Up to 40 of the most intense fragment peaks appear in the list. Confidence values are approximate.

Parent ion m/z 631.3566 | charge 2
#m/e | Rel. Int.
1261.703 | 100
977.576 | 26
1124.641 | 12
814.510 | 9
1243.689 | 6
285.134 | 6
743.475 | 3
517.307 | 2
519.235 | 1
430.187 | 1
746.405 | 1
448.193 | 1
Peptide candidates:
  HFYALLK[hydroxyisobutyryl]QR: 0.85
  anything else: 0.15
Mods: hydroxyisobutyrylation on K7; Share of listed intensity explained: 96%; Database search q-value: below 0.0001; Protein match: 2-oxoadipate dehydrogenase complex component E1 (Dhtkd1, A2ATU0); Residues whose order the peaks leave open: K7-R9
Peak labels:
1261.703	precursor
977.576	y(7)
1124.641	y(8)
814.510	y(6)
285.134	b(2)
743.475	y(5)
517.307	y(3)
519.235	b(4)
430.187	b(3)-H2O
448.193	b(3)

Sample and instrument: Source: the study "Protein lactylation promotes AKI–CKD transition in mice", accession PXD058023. The sample is from Mus musculus. Kidney tissue ground in liquid nitrogen and lysed in 8 M urea with deacetylase inhibitors (NAM, TSA). Proteins reduced with DTT, alkylated with iodoacetamide and digested with trypsin. Lactyl-lysine peptides enriched, analysed by LC-MS/MS on a timsTOF Pro. Experimental condition: material: kidney. Digestion protease: trypsin. The mass spectrometer used for acquisition was timsTOF Pro. Note that fragments of known charge are reported as if singly charged.